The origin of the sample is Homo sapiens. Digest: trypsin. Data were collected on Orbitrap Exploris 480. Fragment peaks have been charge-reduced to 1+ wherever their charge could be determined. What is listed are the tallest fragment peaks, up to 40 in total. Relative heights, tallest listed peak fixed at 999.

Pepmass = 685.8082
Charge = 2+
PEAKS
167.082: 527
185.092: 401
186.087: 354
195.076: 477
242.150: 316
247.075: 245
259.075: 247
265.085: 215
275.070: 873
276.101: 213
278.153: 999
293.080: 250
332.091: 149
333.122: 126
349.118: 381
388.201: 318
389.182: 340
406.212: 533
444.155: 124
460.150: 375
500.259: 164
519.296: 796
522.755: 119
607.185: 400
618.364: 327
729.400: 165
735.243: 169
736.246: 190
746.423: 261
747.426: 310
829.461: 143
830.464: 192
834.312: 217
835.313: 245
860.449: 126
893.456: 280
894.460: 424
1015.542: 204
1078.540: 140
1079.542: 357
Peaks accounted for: 278.15: y(2) +MK | 406.21: y(3) +Q | 519.30: y(4) +L | 618.36: y(5) +V | 746.42: y(6) +Q | 893.46: y(7) +M(+15.99) | 1078.54: y(9) +GQ | 293.08: b(2) +EM(+31.99) | 388.20: y(3)-H2O | 389.18: y(3)-NH3 | 729.40: y(6)-NH3 | 829.46: y(7)-CH4SO | 275.07: b(2)-H2O | 332.09: b(3)-H2O | 460.15: b(4)-H2O | 607.19: b(5)-H2O | 735.24: b(6)-H2O | 834.31: b(7)-H2O | 265.09: a(2) | 186.09: GQ internal | 242.15: LQ internal | 276.10: QM(+15.99) internal | 333.12: GQM(+15.99) internal | 349.12: M(+31.99)GQ internal
What it could be:
  EM(+31.99)GQM(+15.99)QVLQMK, 90%
Chemical formula: C54H95N15O20S3
Bond coverage: 7 of 10